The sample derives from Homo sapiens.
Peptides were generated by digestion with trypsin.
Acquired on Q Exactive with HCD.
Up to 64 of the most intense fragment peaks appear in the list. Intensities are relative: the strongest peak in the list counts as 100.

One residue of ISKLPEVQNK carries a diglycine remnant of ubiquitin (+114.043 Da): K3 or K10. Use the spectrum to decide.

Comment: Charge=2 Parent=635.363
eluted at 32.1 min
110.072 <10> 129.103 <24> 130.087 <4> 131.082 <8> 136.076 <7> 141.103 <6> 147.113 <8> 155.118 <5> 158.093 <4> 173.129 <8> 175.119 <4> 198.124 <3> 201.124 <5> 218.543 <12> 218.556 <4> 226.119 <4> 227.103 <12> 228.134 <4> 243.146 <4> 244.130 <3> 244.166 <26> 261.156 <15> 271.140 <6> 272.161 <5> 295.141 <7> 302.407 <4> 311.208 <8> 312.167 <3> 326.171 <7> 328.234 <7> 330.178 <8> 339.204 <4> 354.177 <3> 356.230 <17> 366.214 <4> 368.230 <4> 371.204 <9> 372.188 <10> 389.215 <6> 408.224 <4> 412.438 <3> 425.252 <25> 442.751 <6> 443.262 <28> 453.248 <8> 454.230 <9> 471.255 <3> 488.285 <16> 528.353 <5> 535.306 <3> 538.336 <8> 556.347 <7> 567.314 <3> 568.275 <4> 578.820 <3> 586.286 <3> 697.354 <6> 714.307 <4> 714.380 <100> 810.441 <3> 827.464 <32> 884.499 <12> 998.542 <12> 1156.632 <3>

b3 at 443.262, y6 at 714.380 and y7 at 827.464 will fit K3 but will not fit K10. The peptide is ISK(gg)LPEVQNK, with the modification on K3.

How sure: very strong
Fragment matches:
129.103: y1-H2O
130.087: y1-NH3
147.113: y1
173.129: a2
201.124: b2
227.103: PE internal
228.134: VQ internal
243.146: y2-H2O
244.130: y2-NH3
261.156: y2
312.167: SK(gg)-H2O internal
326.171: PEV internal
328.234: K(gg)L-CO internal
330.178: SK(gg) internal
356.230: K(gg)L internal
371.204: y3-H2O
372.188: y3-NH3
389.215: y3
425.252: b3-H2O
443.262: b3
454.230: PEVQ internal
471.255: y4-NH3
488.285: y4
528.353: a4
535.306: y8++
538.336: b4-H2O
556.347: b4
568.275: PEVQN internal
578.820: y9++
697.354: y6-NH3
714.380: y6
810.441: y7-NH3
827.464: y7
1156.632: y9